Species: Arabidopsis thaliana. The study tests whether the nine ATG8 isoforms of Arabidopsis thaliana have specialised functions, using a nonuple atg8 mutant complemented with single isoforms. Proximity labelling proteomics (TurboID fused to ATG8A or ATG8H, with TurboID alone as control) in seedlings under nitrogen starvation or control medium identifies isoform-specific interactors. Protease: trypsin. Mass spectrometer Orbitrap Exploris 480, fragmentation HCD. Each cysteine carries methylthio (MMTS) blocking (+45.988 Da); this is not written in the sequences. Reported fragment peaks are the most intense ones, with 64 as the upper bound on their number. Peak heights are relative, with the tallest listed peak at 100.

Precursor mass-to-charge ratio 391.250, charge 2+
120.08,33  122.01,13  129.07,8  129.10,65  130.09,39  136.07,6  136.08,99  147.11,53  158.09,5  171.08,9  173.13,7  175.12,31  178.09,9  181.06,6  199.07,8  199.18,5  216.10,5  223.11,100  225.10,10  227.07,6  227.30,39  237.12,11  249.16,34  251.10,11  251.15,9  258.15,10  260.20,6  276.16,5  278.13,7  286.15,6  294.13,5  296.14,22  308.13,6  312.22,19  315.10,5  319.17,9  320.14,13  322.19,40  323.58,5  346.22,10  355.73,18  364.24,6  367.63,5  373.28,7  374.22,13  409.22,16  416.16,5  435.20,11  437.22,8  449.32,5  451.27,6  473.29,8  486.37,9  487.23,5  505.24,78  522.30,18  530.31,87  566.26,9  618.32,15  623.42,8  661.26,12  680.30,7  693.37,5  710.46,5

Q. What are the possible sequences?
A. ASHILIK (high)

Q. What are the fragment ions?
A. y1-H2O 129.10, y1-NH3 130.09, y1 147.11, y2 260.20, b3-H2O 278.13, b3 296.14, y5^2+ 312.22, y6^2+ 355.73, y3 373.28, b4 409.22, y4 486.37, b5 522.30, y5 623.42, y6 710.46

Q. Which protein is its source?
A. Peptidyl-prolyl cis-trans isomerase Pin1 (PIN1, Q9SL42), residues 9 to 15.

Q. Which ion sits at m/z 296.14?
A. What appears at m/z 296.14 is b3, namely the first 3 residues (ASH), charge 1+.

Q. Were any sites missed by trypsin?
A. Missed sites: 0.